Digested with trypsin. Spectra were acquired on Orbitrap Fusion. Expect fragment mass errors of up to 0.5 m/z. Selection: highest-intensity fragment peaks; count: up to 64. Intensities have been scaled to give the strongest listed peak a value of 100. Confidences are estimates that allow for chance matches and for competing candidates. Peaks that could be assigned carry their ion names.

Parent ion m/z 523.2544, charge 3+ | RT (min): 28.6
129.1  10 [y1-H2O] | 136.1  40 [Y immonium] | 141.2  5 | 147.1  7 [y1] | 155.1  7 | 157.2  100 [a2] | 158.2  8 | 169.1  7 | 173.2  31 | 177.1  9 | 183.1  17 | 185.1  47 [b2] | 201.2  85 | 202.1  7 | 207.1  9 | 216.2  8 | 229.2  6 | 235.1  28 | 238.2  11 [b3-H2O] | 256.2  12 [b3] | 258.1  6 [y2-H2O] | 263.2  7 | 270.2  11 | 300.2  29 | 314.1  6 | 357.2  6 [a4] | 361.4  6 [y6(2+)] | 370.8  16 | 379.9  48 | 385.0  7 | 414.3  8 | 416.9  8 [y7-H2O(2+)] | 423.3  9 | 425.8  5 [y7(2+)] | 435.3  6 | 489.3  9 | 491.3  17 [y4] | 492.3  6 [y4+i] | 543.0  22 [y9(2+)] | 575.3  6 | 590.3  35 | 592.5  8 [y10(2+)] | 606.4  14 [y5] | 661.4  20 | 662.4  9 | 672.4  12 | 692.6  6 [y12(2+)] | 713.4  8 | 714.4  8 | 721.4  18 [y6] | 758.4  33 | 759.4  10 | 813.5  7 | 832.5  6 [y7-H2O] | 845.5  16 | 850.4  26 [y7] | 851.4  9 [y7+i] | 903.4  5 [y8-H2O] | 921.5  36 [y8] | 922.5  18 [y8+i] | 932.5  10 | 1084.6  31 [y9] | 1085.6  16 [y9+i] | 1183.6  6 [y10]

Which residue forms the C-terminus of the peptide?
That is lysine (K).

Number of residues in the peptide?
It contains 14 residues.

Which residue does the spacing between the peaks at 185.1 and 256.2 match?
Gap of 71.1 observed, consistent with residue mass 71.0 for alanine (A).

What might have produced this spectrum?
1) ALAEVYAEDDSKEK - 99%

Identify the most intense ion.
The signal at m/z 157.2 corresponds to a2, namely the first 2 residues (AL), charge 1+, minus CO.

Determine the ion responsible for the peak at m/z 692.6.
You are looking at y12(2+) at m/z 692.6, which corresponds to the last 12 residues (AEVYAEDDSKEK), charge 2+.